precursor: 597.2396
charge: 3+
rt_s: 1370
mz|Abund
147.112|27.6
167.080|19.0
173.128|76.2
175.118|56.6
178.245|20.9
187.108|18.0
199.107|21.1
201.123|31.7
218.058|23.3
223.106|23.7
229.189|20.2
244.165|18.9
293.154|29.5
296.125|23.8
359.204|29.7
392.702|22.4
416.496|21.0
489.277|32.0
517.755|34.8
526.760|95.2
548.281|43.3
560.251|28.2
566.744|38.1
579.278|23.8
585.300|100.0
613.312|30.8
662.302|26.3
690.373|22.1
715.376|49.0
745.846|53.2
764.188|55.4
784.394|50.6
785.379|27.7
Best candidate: KGS(+79.97)S(+79.97)DELQAEPEPSR
Conf.: highly likely
Mods: phosphorylation on S3 and phosphorylation on S4 | Elemental formula: C66H110N20O34P2 | Calculated mass: 1788.6969 Da | Precursor mass error: +0.1 ppm | Intensity explained: 25% | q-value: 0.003 | Protein's organism: Mus musculus | Residues whose order the peaks leave open: K1-E6, L7-Q8, A9-E10, P11-E12, P13-S14
Assigned peaks: [(175.118, "y1"), (293.154, "y5(2+)"), (359.204, "y3"), (585.300, "y5"), (764.188, "b6"), (785.379, "y7")]

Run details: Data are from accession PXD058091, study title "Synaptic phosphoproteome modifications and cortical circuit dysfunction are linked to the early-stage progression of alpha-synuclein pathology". The sample comes from Mus musculus. Recorded for this sample: strain: C57; material: sensorimotor cortex homogenate; treatment: alpha-synuclein preformed fibrils; time: 3 months post-injection; extract: phosphopeptide enrichment (PolyMAC). Enzyme: trypsin. The fragmentation method was HCD, and the measurements were made on Orbitrap Fusion Lumos.